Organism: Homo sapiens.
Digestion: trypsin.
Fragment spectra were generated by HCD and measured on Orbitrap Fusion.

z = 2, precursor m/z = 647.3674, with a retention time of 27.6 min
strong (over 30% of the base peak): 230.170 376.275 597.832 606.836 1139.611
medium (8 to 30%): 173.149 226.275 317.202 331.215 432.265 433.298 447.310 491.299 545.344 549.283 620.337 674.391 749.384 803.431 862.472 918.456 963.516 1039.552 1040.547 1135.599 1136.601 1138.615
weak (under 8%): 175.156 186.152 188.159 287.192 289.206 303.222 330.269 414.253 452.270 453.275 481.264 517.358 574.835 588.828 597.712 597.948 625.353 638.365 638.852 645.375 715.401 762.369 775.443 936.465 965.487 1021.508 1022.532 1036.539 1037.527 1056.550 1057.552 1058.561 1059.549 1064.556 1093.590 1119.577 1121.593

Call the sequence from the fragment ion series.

Precursor m/z 647.3674 at 2+ works out to 1292.720 Da neutral mass.

y-ion series, C-terminus onward, starting at 19.018 (water plus a proton):
y1 376.275: +357.257 = K(+229.16)
y2 491.299: +115.024 = D
y3 620.337: +129.038 = E
y4 749.384: +129.047 = E
y5 862.472: +113.088 = L/I
y6 963.516: +101.044 = T
Going from the last y ion to the whole peptide (MH+): 330.21 = T with the terminal +229.16

b series, N-terminal residue first, counted from a proton (1.007):
b1 331.215: +330.208 = T with the terminal +229.16
b2 432.265: +101.050 = T
b3 545.344: +113.079 = L/I
b4 674.391: +129.047 = E
b5 803.431: +129.040 = E
b6 918.456: +115.025 = D
The gap from the last b ion to the whole peptide (MH+, less water) is 357.26, which corresponds to K(+229.16)

We match the spectrum to (+229.16)-TTIEEDK(+229.16), calculated mass 1292.723 Da. The masses do not tell L from I, so that choice is not read from the ladders.

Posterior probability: 99%
Annotated peaks:
376.275,y1
491.299,y2
620.337,y3
749.384,y4
862.472,y5
963.516,y6
331.215,b1
432.265,b2
545.344,b3
674.391,b4
803.431,b5
918.456,b6
414.253,b2-H2O
303.222,a1
517.358,a3
638.365,precursor-H2O(2+)
638.852,precursor-NH3(2+)
230.170,cleaved tag